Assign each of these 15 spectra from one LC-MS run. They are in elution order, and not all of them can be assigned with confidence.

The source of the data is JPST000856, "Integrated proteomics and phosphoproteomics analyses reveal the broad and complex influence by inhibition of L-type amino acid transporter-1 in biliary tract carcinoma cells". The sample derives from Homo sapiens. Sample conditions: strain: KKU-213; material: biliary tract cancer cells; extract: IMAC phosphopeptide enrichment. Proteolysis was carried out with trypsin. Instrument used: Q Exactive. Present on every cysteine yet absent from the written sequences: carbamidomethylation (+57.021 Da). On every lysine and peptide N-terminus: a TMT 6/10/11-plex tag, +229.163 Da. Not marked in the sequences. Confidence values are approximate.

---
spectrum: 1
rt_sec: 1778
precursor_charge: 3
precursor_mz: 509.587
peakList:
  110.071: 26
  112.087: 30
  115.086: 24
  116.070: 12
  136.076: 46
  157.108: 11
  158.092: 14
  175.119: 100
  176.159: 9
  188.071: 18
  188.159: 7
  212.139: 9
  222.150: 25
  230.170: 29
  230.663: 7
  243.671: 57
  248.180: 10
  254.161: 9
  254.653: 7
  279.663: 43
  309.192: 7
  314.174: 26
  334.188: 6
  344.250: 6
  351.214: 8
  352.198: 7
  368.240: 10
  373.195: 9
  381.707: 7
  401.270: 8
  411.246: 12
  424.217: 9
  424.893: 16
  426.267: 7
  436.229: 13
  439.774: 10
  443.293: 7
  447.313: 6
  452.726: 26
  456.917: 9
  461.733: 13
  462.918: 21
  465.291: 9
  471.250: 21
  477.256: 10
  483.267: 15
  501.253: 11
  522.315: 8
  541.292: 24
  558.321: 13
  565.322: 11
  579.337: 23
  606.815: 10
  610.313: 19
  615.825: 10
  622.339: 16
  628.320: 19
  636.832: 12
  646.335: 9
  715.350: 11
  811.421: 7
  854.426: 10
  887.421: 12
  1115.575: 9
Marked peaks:
112.09,imm. R-NH3
136.08,imm. Y
157.11,y1-H2O
158.09,y1-NH3
175.12,y1
222.15,b2²⁺
230.17,tag ion
254.65,y4-NH3²⁺
279.66,b3²⁺
314.17,b4-H3PO4²⁺
351.21,internal PPR
411.25,y3-NH3
424.22,b6-H3PO4²⁺
426.27,b2-NH3
436.23,y8-H3PO4²⁺
443.29,b2
452.73,b7-H3PO4²⁺
501.25,b8-H3PO4²⁺
541.29,b3-NH3
558.32,b3
565.32,y5-NH3
622.34,y6-NH3
Match: GRDS(+79.97)YGGPPRR - 90%
Theoretical neutral mass: 1525.7354 Da

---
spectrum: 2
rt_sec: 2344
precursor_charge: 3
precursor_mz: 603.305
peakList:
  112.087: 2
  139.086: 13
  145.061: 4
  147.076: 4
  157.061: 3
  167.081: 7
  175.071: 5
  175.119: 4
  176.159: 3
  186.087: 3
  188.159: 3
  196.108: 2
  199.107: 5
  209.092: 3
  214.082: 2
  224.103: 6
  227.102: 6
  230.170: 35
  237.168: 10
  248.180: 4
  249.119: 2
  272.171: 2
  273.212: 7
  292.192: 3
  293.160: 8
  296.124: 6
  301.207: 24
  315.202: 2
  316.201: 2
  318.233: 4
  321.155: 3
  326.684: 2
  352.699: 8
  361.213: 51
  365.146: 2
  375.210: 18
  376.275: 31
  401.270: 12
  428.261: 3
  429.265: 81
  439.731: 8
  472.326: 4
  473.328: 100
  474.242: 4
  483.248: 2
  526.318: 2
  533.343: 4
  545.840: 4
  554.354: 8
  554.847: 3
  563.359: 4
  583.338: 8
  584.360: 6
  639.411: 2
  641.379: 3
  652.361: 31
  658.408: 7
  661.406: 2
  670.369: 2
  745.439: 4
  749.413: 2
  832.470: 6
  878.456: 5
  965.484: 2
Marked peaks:
145.06,internal SG
147.08,internal SS-CO
157.06,internal SS-H2O
175.07,internal SS
186.09,internal GQ
199.11,internal PE-CO
209.09,internal PE-H2O
227.10,internal PE
230.17,tag ion
237.17,y2²⁺
273.21,a1
301.21,b1
376.28,y1
401.27,a2
429.27,b2
473.33,y2
526.32,b3
583.34,b4
584.36,y3-NH3
641.38,y4-NH3
652.36,b5-H3PO4
658.41,y4
745.44,y5
749.41,b6-H3PO4
832.47,y6
878.46,b7-H3PO4
965.48,b8-H3PO4
Match: AQPGS(+79.97)PESSGQPK - 99%
Theoretical neutral mass: 1806.8919 Da
Protein: Transcriptional-regulating factor 1 (TRERF1, Q96PN7)
Species: Homo sapiens

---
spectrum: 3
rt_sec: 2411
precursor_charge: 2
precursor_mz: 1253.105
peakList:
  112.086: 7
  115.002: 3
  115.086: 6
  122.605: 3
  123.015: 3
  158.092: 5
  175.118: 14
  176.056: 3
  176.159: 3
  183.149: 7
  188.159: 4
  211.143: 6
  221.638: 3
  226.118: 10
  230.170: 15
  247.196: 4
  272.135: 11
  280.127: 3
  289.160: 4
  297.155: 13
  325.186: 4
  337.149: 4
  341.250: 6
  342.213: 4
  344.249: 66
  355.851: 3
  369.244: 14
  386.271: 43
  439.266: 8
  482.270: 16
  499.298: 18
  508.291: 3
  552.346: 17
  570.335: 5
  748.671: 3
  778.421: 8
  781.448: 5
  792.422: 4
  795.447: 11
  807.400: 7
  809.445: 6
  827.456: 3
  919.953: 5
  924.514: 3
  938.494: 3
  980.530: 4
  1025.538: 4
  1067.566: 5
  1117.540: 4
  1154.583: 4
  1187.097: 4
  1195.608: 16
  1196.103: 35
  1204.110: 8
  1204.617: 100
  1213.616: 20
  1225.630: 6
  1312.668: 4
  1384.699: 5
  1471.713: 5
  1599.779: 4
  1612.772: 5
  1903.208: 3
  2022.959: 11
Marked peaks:
112.09,imm. R-NH3
158.09,y1-NH3
175.12,y1
230.17,tag ion
272.14,y2-NH3
289.16,y2
297.16,internal PQA
325.19,internal PLN
386.27,b1
482.27,y4-NH3
499.30,y4
552.35,b3-H2O
570.34,y5
778.42,y7-NH3
795.45,y7
809.45,b5-H2O
827.46,b5
938.49,b6-NH3
980.53,y9
1067.57,y10
1154.58,y11
1204.11,precursor-H3PO4²⁺
1225.63,y12
1312.67,y13
1612.77,b14-H3PO4
Match: RPSQEQS(+79.97)ASASSGQPQAPLNR - 70%; RPSQEQSAS(+79.97)ASSGQPQAPLNR - 15%; RPS(+79.97)QEQSASASSGQPQAPLNR - 10%
Protein: FK506-binding protein 15 (FKBP15, Q5T1M5)
Species: Homo sapiens

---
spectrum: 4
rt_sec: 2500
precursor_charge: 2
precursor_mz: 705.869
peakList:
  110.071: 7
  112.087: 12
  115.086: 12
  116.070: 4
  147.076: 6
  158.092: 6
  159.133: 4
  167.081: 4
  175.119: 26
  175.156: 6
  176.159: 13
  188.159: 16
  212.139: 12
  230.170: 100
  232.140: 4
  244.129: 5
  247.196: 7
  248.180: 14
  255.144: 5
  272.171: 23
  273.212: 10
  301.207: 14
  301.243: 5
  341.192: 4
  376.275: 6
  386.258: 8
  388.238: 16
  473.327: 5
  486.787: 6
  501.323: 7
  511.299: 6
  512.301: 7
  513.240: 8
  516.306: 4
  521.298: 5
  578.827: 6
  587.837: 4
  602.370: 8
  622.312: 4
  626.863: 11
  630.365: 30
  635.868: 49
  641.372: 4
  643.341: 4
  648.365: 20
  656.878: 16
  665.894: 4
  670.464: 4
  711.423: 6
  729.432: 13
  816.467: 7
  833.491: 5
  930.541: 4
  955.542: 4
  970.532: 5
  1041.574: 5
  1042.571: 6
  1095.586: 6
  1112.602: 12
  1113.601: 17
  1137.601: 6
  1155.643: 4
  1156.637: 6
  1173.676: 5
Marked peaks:
112.09,imm. R-NH3
158.09,y1-NH3
175.12,y1
230.17,tag ion
255.14,y2-NH3
272.17,y2
273.21,a1
301.21,b1
341.19,y3-H3PO4
388.24,b2
473.33,a3
486.79,b7²⁺
501.32,b3
521.30,b8-H3PO4²⁺
602.37,a4
630.37,b4
656.88,precursor-H3PO4²⁺
711.42,b5-H2O
729.43,b5
816.47,b6
955.54,b7-NH3
Match: ASLEVSRS(+79.97)PR - 99%
Theoretical neutral mass: 1409.7231 Da
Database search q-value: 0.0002
Protein: Dolichol-phosphate mannosyltransferase subunit 1 (DPM1, O60762)
Species: Homo sapiens

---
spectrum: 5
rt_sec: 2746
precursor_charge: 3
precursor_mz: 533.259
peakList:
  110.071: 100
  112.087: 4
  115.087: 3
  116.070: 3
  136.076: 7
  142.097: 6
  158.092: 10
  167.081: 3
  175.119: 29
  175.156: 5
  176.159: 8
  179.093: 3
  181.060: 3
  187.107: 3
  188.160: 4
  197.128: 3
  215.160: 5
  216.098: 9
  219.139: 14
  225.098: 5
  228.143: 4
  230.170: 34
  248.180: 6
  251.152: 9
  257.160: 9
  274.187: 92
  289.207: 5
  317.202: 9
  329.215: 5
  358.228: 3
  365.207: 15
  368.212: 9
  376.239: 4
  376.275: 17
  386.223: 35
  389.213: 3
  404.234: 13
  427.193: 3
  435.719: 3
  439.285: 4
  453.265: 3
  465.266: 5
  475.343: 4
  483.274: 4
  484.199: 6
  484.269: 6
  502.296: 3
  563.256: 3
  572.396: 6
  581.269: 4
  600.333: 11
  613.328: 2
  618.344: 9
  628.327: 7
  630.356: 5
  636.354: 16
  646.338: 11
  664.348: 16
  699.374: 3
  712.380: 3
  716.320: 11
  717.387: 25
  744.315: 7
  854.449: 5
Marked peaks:
110.07,imm. H
112.09,imm. R-NH3
136.08,imm. Y
158.09,y1-NH3
175.12,y1
216.10,internal SQ
225.10,internal HS
230.17,tag ion
257.16,y2-NH3
274.19,y2
289.21,a1
317.20,b1
386.22,b2-H3PO4
389.21,y3
435.72,b6-H3PO4²⁺
483.27,b3-H3PO4
484.20,b2
502.30,y4
613.33,y5-NH3
630.36,y5
646.34,b4-H3PO4
699.37,y6-H2O
716.32,a4
717.39,y6
744.32,b4
854.45,y7
Match: SS(+79.97)PYHSQLDVR - 98%
Theoretical neutral mass: 1596.7500 Da
Protein: Actin-binding LIM protein 3 (ABLIM3, O94929)
Species: Homo sapiens

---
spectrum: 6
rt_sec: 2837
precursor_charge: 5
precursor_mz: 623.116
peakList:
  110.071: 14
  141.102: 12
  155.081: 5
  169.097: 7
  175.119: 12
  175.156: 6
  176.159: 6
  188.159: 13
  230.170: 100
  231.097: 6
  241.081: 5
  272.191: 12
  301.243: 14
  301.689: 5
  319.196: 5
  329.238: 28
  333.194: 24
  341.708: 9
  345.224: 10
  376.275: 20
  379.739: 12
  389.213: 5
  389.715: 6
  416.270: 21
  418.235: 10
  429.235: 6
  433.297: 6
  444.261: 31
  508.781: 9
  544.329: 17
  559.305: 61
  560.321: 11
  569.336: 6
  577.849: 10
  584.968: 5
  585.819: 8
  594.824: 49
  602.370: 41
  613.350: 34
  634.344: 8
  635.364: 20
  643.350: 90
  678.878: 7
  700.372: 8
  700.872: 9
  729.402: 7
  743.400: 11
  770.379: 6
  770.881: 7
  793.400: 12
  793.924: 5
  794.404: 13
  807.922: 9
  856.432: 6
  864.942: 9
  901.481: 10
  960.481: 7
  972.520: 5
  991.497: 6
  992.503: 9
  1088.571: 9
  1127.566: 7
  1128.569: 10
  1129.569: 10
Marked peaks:
141.10,internal PA-CO
169.10,internal PA
230.17,tag ion
231.10,internal TE
301.24,a1
301.69,y3²⁺
329.24,b1
376.28,y1
379.74,y4²⁺
416.27,b2
429.24,y9³⁺
444.26,y5²⁺
508.78,y6²⁺
544.33,b3
559.31,y7²⁺
560.32,internal SKD
577.85,b7-H3PO4²⁺
585.82,y8-H2O²⁺
594.82,y8²⁺
602.37,y3
613.35,b4-H3PO4
634.34,y9-H2O²⁺
635.36,b8-H3PO4²⁺
643.35,y9²⁺
678.88,b9-H3PO4²⁺
700.37,y10²⁺
700.87,y10²⁺ M+1
743.40,b10-H3PO4²⁺
807.92,b11-H3PO4²⁺
864.94,b12-H3PO4²⁺
Match: VSQS(+79.97)PSKDSEENPATEERPEK - 95%; VSQSPS(+79.97)KDSEENPATEERPEK - 5%
Theoretical neutral mass: 3110.5378 Da
Protein: Syntaxin-18 (STX18, Q9P2W9)
Species: Homo sapiens

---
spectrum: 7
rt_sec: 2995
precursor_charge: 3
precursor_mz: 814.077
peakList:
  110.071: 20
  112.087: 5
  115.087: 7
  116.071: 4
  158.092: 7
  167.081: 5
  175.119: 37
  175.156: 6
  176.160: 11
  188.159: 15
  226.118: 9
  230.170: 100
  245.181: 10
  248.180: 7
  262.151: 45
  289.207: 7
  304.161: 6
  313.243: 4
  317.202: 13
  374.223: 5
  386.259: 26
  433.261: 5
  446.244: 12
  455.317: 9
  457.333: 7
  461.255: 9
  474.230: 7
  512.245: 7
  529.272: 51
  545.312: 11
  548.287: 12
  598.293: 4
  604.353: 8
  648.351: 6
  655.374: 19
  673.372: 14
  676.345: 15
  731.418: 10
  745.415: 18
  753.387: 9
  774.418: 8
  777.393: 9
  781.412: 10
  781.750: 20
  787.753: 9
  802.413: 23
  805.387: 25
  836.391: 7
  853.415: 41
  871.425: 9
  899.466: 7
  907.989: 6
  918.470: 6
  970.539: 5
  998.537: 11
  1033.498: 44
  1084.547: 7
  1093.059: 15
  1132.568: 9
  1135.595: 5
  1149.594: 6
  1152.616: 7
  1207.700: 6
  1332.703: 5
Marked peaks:
112.09,imm. R-NH3
158.09,y1-NH3
175.12,y1
226.12,internal PQ
230.17,tag ion
289.21,a1
304.16,y2
317.20,b1
374.22,b2
433.26,a3
455.32,internal KP
457.33,internal VK
461.26,b3
512.25,y4-NH3
529.27,y4
548.29,b4
598.29,y5-H3PO4
648.35,a5
655.37,y10-H3PO4²⁺
676.35,b5
745.42,b10²⁺
777.39,a6
781.41,precursor-H3PO4³⁺
781.75,precursor-H3PO4³⁺ M+1
805.39,b6
853.42,y8-H3PO4
918.47,b7
1033.50,b8
1132.57,b9
Match: SGSSQELDVKPSAS(+79.97)PQER - 95%
Theoretical neutral mass: 2439.2048 Da
Protein: Serine/arginine repetitive matrix protein 2 (SRRM2, Q9UQ35)
Species: Homo sapiens

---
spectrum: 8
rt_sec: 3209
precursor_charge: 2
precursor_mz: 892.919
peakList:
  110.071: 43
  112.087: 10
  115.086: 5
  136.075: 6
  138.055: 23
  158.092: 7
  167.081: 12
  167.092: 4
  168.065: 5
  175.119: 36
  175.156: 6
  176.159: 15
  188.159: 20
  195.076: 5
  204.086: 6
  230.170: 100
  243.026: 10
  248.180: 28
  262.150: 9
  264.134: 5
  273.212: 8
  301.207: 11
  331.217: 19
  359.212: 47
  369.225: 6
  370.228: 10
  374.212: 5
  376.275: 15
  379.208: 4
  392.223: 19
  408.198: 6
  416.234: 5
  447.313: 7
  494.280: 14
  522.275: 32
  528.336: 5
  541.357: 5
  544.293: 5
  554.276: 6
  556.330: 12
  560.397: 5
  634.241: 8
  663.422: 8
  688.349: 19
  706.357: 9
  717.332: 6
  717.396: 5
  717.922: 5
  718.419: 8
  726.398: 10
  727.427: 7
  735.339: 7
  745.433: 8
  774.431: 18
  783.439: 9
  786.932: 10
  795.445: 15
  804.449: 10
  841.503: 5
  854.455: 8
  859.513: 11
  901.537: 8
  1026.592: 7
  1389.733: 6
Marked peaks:
112.09,imm. R-NH3
136.08,imm. Y
158.09,y1-NH3
175.12,y1
230.17,tag ion
331.22,y2
359.21,b1
494.28,a2
522.28,b2
541.36,y4
688.35,b4-H3PO4
901.54,y8-H3PO4
Match: EYPS(+79.97)PPPS(+79.97)PLRR - 99%
Theoretical neutral mass: 1783.8262 Da
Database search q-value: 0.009
Protein: Protein TANC2 (TANC2, Q9HCD6)
Species: Homo sapiens

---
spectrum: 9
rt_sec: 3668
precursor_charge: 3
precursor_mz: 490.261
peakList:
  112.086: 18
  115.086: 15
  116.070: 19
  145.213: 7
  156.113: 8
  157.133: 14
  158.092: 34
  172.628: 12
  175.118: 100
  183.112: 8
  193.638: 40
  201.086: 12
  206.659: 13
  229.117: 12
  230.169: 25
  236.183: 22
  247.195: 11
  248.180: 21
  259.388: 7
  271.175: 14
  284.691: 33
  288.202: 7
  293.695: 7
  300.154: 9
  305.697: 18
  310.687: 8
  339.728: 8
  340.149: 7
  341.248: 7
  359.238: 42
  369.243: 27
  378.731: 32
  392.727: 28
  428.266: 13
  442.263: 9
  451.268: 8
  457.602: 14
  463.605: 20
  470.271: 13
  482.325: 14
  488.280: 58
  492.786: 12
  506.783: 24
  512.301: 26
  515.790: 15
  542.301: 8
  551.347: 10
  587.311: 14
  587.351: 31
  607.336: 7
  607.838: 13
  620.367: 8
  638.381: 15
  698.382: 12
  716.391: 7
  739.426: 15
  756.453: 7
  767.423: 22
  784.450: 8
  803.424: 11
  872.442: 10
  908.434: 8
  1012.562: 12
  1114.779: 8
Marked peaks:
112.09,imm. R-NH3
158.09,y1-NH3
175.12,y1
193.64,b1²⁺
201.09,internal EA
229.12,internal EV
230.17,tag ion
271.18,y2-NH3
284.69,b3-H3PO4²⁺
288.20,y2
300.15,internal VEA
359.24,y3
392.73,b5-H3PO4²⁺
442.26,b6-H3PO4²⁺
457.60,precursor-H3PO4³⁺
470.27,y4-H2O
482.33,b2-NH3
488.28,y4
506.78,b7-H3PO4²⁺
542.30,b8-H3PO4²⁺
587.35,y5
698.38,y6-H2O
716.39,y6
784.45,b5-H3PO4
803.42,y7
872.44,y8-H3PO4
1012.56,b7-H3PO4
Match: RLS(+79.97)SEVEALR - 90%; RLSS(+79.97)EVEALR - 5%
Theoretical neutral mass: 1467.7649 Da
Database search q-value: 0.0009
Protein: Desmoplakin (DSP, P15924)
Species: Homo sapiens

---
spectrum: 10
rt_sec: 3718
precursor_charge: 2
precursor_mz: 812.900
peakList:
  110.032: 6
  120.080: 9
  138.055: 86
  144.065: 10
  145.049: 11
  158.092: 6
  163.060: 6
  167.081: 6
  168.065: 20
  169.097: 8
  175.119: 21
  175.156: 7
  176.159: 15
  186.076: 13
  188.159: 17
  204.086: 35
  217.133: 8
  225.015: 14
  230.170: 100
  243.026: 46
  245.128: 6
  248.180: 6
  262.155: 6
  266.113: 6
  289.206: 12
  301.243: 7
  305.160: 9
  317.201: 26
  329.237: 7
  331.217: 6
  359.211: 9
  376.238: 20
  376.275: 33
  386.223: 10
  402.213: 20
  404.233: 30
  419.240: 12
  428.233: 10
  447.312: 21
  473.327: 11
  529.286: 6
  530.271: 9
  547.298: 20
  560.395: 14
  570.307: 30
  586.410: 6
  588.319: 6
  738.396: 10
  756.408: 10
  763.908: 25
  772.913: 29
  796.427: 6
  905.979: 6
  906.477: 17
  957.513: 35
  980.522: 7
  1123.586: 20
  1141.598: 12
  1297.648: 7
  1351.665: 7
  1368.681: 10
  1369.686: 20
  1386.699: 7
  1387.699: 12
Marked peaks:
120.08,imm. F
158.09,y1-NH3
175.12,y1
230.17,tag ion
289.21,a1
305.16,y2-NH3
317.20,b1
376.24,a2
386.22,b2-H2O
402.21,y3-NH3
404.23,b2
419.24,y3
529.29,y4-H2O
530.27,y4-NH3
547.30,y4
570.31,b4-H3PO4
738.40,b6-H3PO4
763.91,precursor-H3PO4²⁺
957.51,y8
980.52,b8-H3PO4
1123.59,y10-H3PO4
Match: SSPS(+79.97)PALEQPFR - 90%; SS(+79.97)PSPALEQPFR - 5%
Theoretical neutral mass: 1623.7861 Da
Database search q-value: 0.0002
Protein: Synergin gamma (SYNRG, Q9UMZ2)
Species: Homo sapiens

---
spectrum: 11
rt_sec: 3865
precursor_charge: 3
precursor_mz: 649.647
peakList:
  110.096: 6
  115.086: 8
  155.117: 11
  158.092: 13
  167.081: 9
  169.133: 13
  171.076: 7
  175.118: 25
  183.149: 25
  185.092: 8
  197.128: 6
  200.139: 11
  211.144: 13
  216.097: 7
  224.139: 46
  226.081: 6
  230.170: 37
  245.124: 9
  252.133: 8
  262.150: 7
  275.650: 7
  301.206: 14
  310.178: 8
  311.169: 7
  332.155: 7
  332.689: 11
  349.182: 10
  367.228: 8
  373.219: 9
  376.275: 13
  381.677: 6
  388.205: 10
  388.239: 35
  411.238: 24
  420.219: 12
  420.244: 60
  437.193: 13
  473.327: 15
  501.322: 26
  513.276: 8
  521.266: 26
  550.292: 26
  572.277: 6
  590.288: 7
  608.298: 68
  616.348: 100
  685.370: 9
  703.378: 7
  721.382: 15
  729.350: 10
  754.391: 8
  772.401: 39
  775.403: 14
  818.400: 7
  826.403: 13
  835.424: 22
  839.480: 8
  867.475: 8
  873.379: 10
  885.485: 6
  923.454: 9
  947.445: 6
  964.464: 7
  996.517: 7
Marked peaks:
158.09,y1-NH3
175.12,y1
230.17,tag ion
245.12,y2-NH3
252.13,y5-H2O²⁺
262.15,y2
301.21,b1
332.16,y3-NH3
349.18,y3
388.24,b2
420.22,y4
473.33,a3
501.32,b3
521.27,y5
590.29,y6-H2O
608.30,y6
616.35,b4
685.37,b5-H2O
703.38,b5
721.38,y7
772.40,b6-H3PO4
818.40,y8-NH3
835.42,y8
885.49,b7-H3PO4
947.45,y9-NH3
964.46,y9
Match: ASIDSS(+79.97)LENLSTASSR - 90%; ASIDS(+79.97)SLENLSTASSR - 10%
Theoretical neutral mass: 1945.9197 Da
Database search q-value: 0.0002
Protein: Ras GTPase-activating protein nGAP (RASAL2, Q9UJF2)
Species: Homo sapiens

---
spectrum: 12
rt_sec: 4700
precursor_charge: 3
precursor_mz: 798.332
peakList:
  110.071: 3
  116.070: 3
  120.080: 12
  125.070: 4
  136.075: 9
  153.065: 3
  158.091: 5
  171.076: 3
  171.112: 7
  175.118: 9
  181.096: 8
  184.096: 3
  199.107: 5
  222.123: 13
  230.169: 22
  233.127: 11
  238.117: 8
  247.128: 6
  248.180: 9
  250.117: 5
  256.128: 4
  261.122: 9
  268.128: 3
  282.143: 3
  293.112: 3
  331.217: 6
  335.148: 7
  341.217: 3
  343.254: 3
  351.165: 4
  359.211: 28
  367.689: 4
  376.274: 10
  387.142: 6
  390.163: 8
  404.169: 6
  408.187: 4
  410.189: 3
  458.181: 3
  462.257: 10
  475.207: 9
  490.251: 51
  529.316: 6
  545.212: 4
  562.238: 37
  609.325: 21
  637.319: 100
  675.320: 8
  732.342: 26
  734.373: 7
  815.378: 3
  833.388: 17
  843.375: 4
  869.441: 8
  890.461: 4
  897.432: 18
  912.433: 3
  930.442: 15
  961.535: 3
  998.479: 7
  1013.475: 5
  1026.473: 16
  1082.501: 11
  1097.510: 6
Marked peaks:
120.08,imm. F
136.08,imm. Y
158.09,y1-NH3
171.11,internal GI
175.12,y1
181.10,internal PT-H2O
199.11,internal PT
230.17,tag ion
233.13,internal PY-CO
238.12,internal PTG-H2O
256.13,internal PTG
261.12,internal PY
293.11,internal YE
331.22,a1
335.15,y2
359.21,b1
390.16,internal PYE
404.17,y3-H3PO4
408.19,internal FPY
462.26,a2
475.21,y4-H3PO4
490.25,b2
562.24,y5-H3PO4
609.33,a3
637.32,b3
675.32,y6-H3PO4
732.34,y7-H3PO4
734.37,b4
833.39,y8-H3PO4
869.44,a5
897.43,b5
930.44,y9-H3PO4
998.48,a6
1026.47,b6
1097.51,b7
Match: EMFPYEAST(+79.97)PTGISAS(+79.97)CR - 75%; EMFPYEAS(+79.97)TPTGISAS(+79.97)CR - 25%
Protein: Lamina-associated polypeptide 2, isoforms beta/gamma (TMPO, P42167)
Species: Homo sapiens

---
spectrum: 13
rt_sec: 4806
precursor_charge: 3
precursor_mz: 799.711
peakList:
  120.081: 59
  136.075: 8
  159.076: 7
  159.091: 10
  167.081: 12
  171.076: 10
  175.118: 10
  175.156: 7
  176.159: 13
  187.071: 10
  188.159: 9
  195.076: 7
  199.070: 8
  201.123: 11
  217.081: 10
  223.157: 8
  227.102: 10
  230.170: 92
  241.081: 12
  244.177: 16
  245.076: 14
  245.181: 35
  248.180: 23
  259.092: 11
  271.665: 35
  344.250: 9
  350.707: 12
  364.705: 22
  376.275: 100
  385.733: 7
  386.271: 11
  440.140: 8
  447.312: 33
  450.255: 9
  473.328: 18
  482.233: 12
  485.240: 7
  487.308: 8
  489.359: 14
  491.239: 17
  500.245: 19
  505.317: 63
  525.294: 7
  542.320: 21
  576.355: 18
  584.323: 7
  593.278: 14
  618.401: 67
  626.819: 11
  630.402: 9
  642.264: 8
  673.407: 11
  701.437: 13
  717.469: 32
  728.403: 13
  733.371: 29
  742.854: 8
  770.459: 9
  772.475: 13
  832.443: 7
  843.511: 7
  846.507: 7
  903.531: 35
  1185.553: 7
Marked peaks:
159.09,imm. W
230.17,tag ion
271.67,b3-H3PO4²⁺
364.71,b4-H3PO4²⁺
376.28,y1
386.27,b1
487.31,y2-H2O
505.32,y2
542.32,b3-H3PO4
618.40,y3
642.26,b9-H3PO4²⁺
717.47,y4
728.40,b4-H3PO4
742.85,y11²⁺
846.51,y5
903.53,y6
Match: RSS(+79.97)WSS(+79.97)DEGIGEVLEK - 50%; RSS(+79.97)WS(+79.97)SDEGIGEVLEK - 25%; RS(+79.97)SWSS(+79.97)DEGIGEVLEK - 15%; RS(+79.97)SWS(+79.97)SDEGIGEVLEK - 5%
Protein: Transmembrane protein 94 (TMEM94, Q12767)
Species: Homo sapiens

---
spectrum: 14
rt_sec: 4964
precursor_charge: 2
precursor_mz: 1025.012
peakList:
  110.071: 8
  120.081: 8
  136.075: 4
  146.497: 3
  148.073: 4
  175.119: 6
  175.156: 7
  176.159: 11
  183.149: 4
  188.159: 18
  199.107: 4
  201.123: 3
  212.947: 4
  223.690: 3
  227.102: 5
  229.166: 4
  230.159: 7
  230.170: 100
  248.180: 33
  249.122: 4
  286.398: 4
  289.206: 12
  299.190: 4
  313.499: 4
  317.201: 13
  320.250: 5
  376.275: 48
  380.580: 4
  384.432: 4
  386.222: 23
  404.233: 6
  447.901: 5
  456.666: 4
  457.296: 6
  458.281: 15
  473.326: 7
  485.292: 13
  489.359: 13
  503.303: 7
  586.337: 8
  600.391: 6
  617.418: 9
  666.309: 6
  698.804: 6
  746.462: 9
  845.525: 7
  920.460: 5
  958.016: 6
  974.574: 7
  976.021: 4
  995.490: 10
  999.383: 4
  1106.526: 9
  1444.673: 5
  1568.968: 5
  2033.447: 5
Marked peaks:
120.08,imm. F
230.17,tag ion
289.21,a1
317.20,b1
376.28,y1
386.22,b2-H2O
404.23,b2
485.29,b3-H2O
489.36,y2
503.30,b3
586.34,b4-H3PO4
600.39,y3-NH3
617.42,y3
666.31,b4-H2O
746.46,y4
845.53,y5
974.57,y6
976.02,precursor-H3PO4²⁺
1106.53,b8-H3PO4
Match: SSVT(+79.97)FEDEVEQIK - 95%
Theoretical neutral mass: 2048.0121 Da
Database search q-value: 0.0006
Protein: G-protein coupled receptor 161 (GPR161, Q8N6U8)
Species: Homo sapiens

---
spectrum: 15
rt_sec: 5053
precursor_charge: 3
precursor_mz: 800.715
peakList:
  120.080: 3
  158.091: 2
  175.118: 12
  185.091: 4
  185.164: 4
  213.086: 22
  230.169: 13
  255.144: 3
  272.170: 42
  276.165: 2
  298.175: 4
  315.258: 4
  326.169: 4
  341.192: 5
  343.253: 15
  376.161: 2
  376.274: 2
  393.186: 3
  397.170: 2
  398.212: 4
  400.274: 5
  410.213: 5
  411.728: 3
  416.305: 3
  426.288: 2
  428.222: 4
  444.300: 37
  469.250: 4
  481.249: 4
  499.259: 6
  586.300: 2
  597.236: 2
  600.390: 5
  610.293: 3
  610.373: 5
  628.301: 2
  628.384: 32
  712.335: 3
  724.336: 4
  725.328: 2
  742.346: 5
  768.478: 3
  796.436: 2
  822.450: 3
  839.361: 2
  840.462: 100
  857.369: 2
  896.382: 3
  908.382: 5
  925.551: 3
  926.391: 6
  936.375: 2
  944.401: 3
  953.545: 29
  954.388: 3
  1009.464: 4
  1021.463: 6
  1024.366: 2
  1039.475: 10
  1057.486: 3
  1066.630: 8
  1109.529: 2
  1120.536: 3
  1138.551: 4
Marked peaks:
158.09,y1-NH3
175.12,y1
185.09,internal PS
213.09,internal PD
230.17,tag ion
255.14,y2-NH3
272.17,y2
315.26,a1
326.17,internal PDI
341.19,y3-H3PO4
343.25,b1
397.17,internal PSPD
416.31,a2
426.29,b2-H2O
428.22,y4-H3PO4
444.30,b2
499.26,y5-H3PO4
597.24,y5
600.39,a4
610.37,b4-H2O
628.30,y6-H3PO4
628.38,b4
742.35,y7-H3PO4
822.45,b6-H2O
840.46,b6
857.37,y8-H3PO4
925.55,a7
953.55,b7
1024.37,y9-H3PO4
1066.63,b8
Match: LTPSPDIIVLS(+79.97)DNEASS(+79.97)PR - 98%
Theoretical neutral mass: 2399.1225 Da
Protein: Transcriptional repressor p66-beta (GATAD2B, Q8WXI9)
Species: Homo sapiens